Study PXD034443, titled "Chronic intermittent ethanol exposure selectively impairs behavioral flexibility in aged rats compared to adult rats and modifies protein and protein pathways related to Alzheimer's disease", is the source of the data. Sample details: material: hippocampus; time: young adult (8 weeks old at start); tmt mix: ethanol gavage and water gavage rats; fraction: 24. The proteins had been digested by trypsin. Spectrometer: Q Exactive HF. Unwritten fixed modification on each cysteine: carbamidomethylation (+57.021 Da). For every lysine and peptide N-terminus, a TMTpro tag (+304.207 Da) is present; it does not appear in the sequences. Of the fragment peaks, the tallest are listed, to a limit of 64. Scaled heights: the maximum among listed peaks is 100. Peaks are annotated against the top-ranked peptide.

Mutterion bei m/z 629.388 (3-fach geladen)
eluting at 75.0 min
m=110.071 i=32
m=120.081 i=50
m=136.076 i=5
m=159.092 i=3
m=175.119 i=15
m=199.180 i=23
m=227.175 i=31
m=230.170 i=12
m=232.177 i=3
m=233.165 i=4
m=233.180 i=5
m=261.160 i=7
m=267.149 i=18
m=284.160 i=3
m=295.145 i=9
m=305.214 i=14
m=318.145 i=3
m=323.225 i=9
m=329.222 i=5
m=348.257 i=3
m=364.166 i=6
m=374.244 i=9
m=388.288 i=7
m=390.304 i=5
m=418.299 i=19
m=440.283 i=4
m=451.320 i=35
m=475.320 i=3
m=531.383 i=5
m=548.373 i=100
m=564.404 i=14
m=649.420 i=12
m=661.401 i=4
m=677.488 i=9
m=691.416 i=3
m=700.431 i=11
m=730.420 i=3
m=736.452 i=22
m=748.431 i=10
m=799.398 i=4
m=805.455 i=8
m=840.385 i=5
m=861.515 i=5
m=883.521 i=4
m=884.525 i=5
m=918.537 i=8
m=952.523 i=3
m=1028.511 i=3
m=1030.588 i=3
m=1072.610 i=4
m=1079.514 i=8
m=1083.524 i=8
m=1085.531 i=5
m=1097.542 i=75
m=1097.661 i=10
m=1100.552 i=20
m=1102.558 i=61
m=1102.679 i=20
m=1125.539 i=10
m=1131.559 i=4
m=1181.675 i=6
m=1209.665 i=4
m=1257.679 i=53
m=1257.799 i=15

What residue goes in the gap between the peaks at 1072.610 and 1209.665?
The two peaks differ by 137.055; this matches histidine (H), residue mass 137.059.

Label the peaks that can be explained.
| m/z | ion |
|---|---|
| 451.320 | y1 |
| 564.404 | y2 |
| 677.488 | y3 |
| 418.299 | b1 |
| 475.320 | b2 |
| 661.401 | b3 |
| 748.431 | b4 |
| 861.515 | b5 |
| 918.537 | b6 |
| 1072.610 | b8 |
| 1209.665 | b9 |
| 730.420 | b4-H2O |
| 390.304 | a1 |
| 1181.675 | a9 |
| 110.071 | imm H |
| 159.092 | imm W |
| 305.214 | cleaved tag |

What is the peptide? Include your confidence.
LGWSIGPGHLIK
Confidence: secure, 99%
Alternatives: none in contention

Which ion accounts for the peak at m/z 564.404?
What appears at m/z 564.404 is y2, namely the last 2 residues (IK), charge 1+.

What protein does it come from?
Kynurenine--oxoglutarate transaminase 3 (Kyat3, Q58FK9), residues 289 to 300 (shared; other genes: 1).

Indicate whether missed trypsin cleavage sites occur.
Zero missed sites.